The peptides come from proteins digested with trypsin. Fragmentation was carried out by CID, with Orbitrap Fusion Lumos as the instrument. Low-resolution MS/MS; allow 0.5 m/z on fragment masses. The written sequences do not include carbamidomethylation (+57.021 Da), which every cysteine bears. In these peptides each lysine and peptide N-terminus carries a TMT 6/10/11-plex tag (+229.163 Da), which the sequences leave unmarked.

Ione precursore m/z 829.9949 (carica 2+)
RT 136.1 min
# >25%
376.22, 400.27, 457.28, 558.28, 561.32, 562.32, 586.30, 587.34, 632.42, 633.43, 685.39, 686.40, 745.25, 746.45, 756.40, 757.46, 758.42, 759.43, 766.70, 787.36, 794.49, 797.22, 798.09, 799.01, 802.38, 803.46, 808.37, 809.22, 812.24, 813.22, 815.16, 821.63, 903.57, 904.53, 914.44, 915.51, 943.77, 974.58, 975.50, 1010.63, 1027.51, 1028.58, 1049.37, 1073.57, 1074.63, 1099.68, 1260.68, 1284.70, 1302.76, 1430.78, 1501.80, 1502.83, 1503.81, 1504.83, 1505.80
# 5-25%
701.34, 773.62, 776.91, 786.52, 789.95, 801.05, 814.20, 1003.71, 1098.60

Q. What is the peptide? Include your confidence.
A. GLGEVAGTIAGQK
Conf.: 99%

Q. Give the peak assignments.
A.
* 376.22 = y1
* 400.27 = b2
* 457.28 = b3
* 561.32 = y3
* 562.32 = y3 iso1
* 586.30 = b4
* 632.42 = y4
* 633.43 = y4 iso1
* 685.39 = b5
* 756.40 = b6
* 903.57 = y7
* 914.44 = b8
* 974.58 = y8
* 1027.51 = b9
* 1073.57 = y9
* 1074.63 = y9 iso1
* 1098.60 = b10

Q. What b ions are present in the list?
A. b2, b3, b4, b5, b6, b8, b9 and b10.